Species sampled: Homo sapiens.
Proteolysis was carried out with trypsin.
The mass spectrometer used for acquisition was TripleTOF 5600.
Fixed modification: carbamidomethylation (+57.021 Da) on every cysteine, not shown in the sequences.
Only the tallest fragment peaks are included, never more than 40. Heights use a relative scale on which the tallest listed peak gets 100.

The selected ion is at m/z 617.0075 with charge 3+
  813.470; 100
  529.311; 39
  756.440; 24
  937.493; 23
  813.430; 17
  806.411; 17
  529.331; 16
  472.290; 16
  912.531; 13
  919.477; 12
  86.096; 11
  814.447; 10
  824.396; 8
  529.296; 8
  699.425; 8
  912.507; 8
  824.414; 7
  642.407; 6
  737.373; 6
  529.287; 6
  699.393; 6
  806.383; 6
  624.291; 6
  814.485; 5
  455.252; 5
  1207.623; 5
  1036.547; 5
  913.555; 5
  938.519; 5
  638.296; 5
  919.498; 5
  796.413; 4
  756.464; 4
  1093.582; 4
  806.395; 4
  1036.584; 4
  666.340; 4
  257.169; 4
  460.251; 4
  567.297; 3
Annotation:
y4	472.29
y5	529.31
y7	699.43
y8	756.44
y9	813.47
y10	912.53
b6	624.29
b7	737.37
b9	937.49
b11	1093.58
b13	1207.62
b8-H2O	806.40
b9-H2O	919.48
b12-NH3^2+	567.30
internal PHNGFL	666.34
imm(L/I)	86.10
Shortlist:
1) APHNGFLSLVGGGLGPVTR, probability 99%
PTMs: none | Theoretical neutral mass: 1848.0006 Da | Bond coverage: 9 of 18 | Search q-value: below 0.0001 | From protein: Chondroitin sulfate proteoglycan 4 (CSPG4, Q6UVK1) | Organism: Homo sapiens | Measured neutral mass: 1848.001 Da | Order not fixed by the main ion series: A1-F6, S8-L9, P16-R19